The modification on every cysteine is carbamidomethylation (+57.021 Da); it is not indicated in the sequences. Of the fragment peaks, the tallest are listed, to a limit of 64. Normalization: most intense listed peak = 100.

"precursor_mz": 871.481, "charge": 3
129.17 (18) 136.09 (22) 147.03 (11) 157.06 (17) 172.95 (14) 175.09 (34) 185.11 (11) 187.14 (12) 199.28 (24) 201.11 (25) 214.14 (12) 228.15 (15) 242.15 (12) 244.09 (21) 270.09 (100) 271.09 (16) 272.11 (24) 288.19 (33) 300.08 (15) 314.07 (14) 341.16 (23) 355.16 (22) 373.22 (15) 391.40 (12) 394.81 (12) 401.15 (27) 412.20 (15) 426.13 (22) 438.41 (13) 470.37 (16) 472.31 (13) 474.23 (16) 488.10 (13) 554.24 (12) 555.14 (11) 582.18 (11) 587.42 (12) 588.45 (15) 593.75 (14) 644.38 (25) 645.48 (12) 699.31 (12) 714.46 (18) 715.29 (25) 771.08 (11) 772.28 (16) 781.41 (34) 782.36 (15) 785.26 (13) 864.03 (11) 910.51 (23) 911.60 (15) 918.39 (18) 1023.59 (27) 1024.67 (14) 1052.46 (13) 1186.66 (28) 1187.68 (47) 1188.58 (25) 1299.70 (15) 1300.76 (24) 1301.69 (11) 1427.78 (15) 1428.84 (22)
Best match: SSILADGVESLLGAIYLEHGLTVVR [near certain, 99%]
Matched intensity: 46% | Bonds covered: 14 of 24 | Neutral mass: 2611.421 Da
Annotated peaks: b3-H2O (270.09), y1 or b2 (175.09), y7 (781.41), b3 (288.19), y10 (1186.66), b4 (401.15), y9 (1023.59), y6 (644.38), y8 (910.51), Y immonium (136.09), b2-H2O or y1-H2O (157.06), y4 (474.23), y7 13C (782.36), y13 (1427.78), y8 13C (911.60), y3 (373.22), y11 (1299.70), y9 13C (1024.67), b12^2 or y10^2 (593.75), b5 (472.31), y7^2 (391.40), y5 (587.42), y3^2 (187.14), y6 13C (645.48), a2 (147.03), y14^2 (771.08)

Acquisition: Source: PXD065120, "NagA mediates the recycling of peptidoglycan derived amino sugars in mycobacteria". Source species: Mycolicibacterium smegmatis. Conditions of this sample: material: whole cells; medium: Middlebrook 7H9; time: mid-exponential phase (OD600 0.8); genotype: nagA deletion mutant. Digestion of the proteins employed trypsin. Instrument for these spectra: Orbitrap Fusion. Fragment tolerance: 0.5 m/z.